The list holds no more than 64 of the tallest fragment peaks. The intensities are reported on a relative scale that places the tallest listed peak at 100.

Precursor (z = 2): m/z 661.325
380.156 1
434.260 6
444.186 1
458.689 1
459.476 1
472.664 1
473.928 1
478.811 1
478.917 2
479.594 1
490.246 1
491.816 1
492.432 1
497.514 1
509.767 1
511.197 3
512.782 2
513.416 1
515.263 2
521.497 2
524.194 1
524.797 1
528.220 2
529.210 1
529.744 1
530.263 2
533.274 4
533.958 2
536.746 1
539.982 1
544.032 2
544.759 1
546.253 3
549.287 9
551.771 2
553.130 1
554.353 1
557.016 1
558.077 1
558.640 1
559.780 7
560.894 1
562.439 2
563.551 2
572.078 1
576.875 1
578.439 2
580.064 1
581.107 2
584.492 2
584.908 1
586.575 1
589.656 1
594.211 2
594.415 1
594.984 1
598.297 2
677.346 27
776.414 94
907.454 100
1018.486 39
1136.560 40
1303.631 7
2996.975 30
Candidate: ANTQMVQDTSVK
Est. probability: 0.99
Calculated monoisotopic mass: 1320.6344 Da | Matched intensity: 74% | Cleavages seen: 6 of 11 | Protein match: Oxidoreductase (CD630_16230, Q186H7) | Residues: 693-704 | Organism: Clostridioides difficile | Order taken from the database: A1-N2, T3-Q4, T9-K12
Peaks accounted for: y4 at 434.260; b5-H2O at 528.220; b5-NH3 at 529.210; y5 at 549.287; y10-H2O 2+ at 559.780; y6 at 677.346; y7 at 776.414; y8 at 907.454; y9-NH3 at 1018.486; y10 at 1136.560

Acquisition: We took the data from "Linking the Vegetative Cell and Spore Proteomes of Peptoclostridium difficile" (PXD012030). Source species: Clostridioides difficile 630. Sample details: strain: 630; method: 15N metabolic labelling; ZIC-HILIC fractionation; nanoLC FT-ICR MS/MS. Digestion of the proteins employed trypsin.